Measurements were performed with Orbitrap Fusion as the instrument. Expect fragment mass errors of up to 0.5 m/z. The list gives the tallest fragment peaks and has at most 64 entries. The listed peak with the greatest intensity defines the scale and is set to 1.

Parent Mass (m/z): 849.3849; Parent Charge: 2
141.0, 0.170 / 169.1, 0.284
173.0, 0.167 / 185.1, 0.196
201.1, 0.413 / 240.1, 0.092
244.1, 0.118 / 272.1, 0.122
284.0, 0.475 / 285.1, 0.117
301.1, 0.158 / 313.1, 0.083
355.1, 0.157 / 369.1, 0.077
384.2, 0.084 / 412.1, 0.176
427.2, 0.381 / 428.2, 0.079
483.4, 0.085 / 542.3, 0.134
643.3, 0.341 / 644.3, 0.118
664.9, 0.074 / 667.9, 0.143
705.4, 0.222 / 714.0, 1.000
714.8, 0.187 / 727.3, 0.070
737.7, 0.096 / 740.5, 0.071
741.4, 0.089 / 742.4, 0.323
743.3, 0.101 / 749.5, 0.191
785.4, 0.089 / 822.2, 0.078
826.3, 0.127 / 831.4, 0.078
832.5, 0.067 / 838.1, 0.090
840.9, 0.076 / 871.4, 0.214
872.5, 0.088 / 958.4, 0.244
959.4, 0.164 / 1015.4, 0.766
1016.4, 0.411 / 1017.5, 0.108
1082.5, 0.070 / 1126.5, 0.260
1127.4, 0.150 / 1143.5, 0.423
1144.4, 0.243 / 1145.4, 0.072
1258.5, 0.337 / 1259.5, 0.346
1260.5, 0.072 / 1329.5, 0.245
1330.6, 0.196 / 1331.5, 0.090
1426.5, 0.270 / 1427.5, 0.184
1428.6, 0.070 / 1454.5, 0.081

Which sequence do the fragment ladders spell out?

Neutral precursor mass: 1696.755 Da, from m/z 849.3849 at charge 2+.

y series from the C-terminal end, starting value H2O + H+ (19.018):
y 185.1: +166.1 = an unassigned stretch
y 313.1: +128.0 = K/Q
y 427.2: +114.1 = N
y 542.3: +115.1 = D
y 643.3: +101.0 = T
y 742.4: +99.1 = V
y 871.4: +129.0 = E
y 958.4: +87.0 = S
y 1015.4: +57.0 = G
y 1143.5: +128.1 = K/Q
y 1258.5: +115.0 = D
y 1329.5: +71.0 = A
y 1426.5: +97.0 = P
Last y -> MH+ (whole peptide): 271.3 = possibly D + R

b series from the N-terminal end, starting value H+ (1.007):
b2 201.1: +200.1 = possibly A + E, or L/I + S, or T + V
b3 272.1: +71.0 = A
b4 369.1: +97.0 = P

These steps get as far as <200.1>APAD(K/Q)GSEVTDN(K/Q)<166.1>, leaving the gaps open.

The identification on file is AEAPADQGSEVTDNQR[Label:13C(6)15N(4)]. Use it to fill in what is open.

200.1 Da is AE, whose residues add up to 200.080.
166.1 Da is R[Label:13C(6)15N(4)], whose residues add up to 166.109.
The peptide's calculated mass is 1696.753 Da.

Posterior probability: 0.99
Ion assignments:
173.0 → a2
185.1 → y1
201.1 → b2
244.1 → a3
272.1 → b3
313.1 → y2
369.1 → b4
412.1 → a5
427.2 → y3
428.2 → y3 M+1
542.3 → y4
643.3 → y5
644.3 → y5 M+1
714.0 → y13++
742.4 → y6
743.3 → y6 M+1
749.5 → y14++
871.4 → y7
872.5 → y7 M+1
958.4 → y8
959.4 → y8 M+1
1015.4 → y9
1016.4 → y9 M+1
1126.5 → y10-NH3
1127.4 → y10-NH3 M+1
1143.5 → y10
1144.4 → y10 M+1
1258.5 → y11
1329.5 → y12
1330.6 → y12 M+1
1426.5 → y13
1427.5 → y13 M+1